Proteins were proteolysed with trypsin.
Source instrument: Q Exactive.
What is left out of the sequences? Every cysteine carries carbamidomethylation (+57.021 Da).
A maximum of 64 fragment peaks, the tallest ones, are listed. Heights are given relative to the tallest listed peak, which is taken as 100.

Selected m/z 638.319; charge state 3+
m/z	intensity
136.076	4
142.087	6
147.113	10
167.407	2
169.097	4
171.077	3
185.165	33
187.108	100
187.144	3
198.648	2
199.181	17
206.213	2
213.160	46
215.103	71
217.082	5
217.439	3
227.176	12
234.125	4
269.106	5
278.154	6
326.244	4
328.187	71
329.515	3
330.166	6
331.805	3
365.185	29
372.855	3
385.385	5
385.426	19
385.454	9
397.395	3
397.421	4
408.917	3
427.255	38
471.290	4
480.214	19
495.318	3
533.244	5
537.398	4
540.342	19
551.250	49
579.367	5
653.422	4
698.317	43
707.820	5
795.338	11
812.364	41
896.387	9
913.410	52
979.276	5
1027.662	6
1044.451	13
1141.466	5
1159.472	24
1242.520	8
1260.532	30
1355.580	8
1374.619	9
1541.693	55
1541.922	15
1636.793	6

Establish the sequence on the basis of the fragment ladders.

Since the precursor at m/z 638.319 has charge 3+, its neutral mass is 1911.935 Da.

y series, C-terminal end first, starting from the mass of water plus a proton (19.018):
y1 147.113: +128.095 = K
y2 278.154: +131.041 = M
y3 365.185: +87.031 = S
y4 480.214: +115.029 = D
y5 551.250: +71.036 = A
y6 698.317: +147.067 = F
y7 812.364: +114.047 = N
y8 913.410: +101.046 = T
y9 1044.451: +131.041 = M
y10 1159.472: +115.021 = D
y11 1260.532: +101.060 = T
Gap from the last y ion to MH+: 652.41 = an unread stretch

The b-ion series, read from the N-terminus, with a start of 1.007 (one proton):
b2 215.103: +214.096 = possibly D + V
b3 328.187: +113.084 = L/I
b4 427.255: +99.068 = V
b5 540.342: +113.087 = L/I
b6 653.422: +113.080 = L/I

Together the steps give {214.096}LVLLTDMTNFADSMK, with each open stretch written as its mass. Mass does not tell L from I, so L stands for either.

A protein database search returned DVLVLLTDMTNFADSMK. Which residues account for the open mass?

- DV: calculated 214.095, observed 214.096
Calculated mass 1911.932 Da; observed 1911.935 Da.

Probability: 0.98
Explained peaks:
147.113,y1
185.165,internal VL-CO
187.108,a2
199.181,internal LL-CO
213.160,internal VL
215.103,b2
217.082,internal TD
227.176,internal LL
278.154,y2
326.244,internal LVL
328.187,b3
330.166,internal LTD
365.185,y3
427.255,b4
480.214,y4
533.244,y5-H2O
540.342,b5
551.250,y5
653.422,b6
698.317,y6
795.338,y7-NH3
812.364,y7
896.387,y8-NH3
913.410,y8
1044.451,y9
1141.466,y10-H2O
1159.472,y10
1242.520,y11-H2O
1260.532,y11